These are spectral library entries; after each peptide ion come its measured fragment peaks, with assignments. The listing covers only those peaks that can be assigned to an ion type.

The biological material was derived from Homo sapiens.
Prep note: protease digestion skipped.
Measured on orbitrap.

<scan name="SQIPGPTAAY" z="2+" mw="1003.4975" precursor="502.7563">
<mass>216.0979 86.0969 182.0812 676.3298 70.0658 136.0758 495.2560 101.0714 253.1183 424.2178 84.0449 329.1819 353.1819 327.1662 752.3916 199.0711 522.2564</mass>
<h>100 59 52 51 50 33 19 19 16 15 14 10 10 10 9 8 7</h>
<assignment>"b2" "imm. L/I" "y1" "y7" "imm. P" "imm. Y" "internal PGPTAA" "imm. Q" "y2" "internal PGPTA" "imm. Q-NH3" "b3" "internal PGPT" "internal GPTA" "b8" "b2-NH3" "y5"</assignment>
</scan>
Estimated probability: 99%

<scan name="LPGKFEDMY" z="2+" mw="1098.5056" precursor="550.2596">
<mass>120.0812 136.0762 182.0818 674.3166 986.4302 183.1498 283.1773 559.2936 211.1447 787.4079 392.1464 430.2465 889.3881</mass>
<h>100 83 59 52 21 19 18 12 11 11 11 10 9</h>
<assignment>"imm. F" "imm. Y" "y1" "internal PGKFED" "y8" "a2" "internal PGK" "internal PGKFE" "b2" "b7" "internal FED" "internal PGKF" "y7"</assignment>
</scan>
Estimated probability: 95%